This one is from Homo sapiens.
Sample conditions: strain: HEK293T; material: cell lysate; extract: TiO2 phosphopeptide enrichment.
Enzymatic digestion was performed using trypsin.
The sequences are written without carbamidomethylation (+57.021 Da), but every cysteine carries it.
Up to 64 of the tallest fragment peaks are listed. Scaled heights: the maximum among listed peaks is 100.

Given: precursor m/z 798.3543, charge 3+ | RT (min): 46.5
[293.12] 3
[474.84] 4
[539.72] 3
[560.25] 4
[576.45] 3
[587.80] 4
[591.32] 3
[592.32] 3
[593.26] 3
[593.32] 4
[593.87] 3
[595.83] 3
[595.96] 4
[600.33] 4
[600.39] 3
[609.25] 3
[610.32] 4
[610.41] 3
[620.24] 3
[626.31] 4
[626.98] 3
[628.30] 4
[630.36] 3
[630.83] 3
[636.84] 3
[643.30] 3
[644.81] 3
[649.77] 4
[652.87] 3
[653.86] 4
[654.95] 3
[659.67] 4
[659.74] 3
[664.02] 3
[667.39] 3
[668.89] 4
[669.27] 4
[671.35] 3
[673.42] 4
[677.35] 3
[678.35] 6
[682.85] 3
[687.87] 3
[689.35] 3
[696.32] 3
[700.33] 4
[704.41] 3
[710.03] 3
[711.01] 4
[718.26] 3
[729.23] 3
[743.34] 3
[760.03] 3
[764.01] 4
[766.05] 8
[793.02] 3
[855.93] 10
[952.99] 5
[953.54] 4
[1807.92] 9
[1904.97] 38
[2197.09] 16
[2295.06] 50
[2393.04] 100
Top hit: S[Phospho]PGS[Phospho]PPGPELPIETALDDRER - 60%; or other - 40%
Measured neutral mass: 2392.041 Da
Fragment annotation: 2393.04 = p | 1904.97 = y17 | 855.93 = y15++ | 1807.92 = y16 | 952.99 = y17++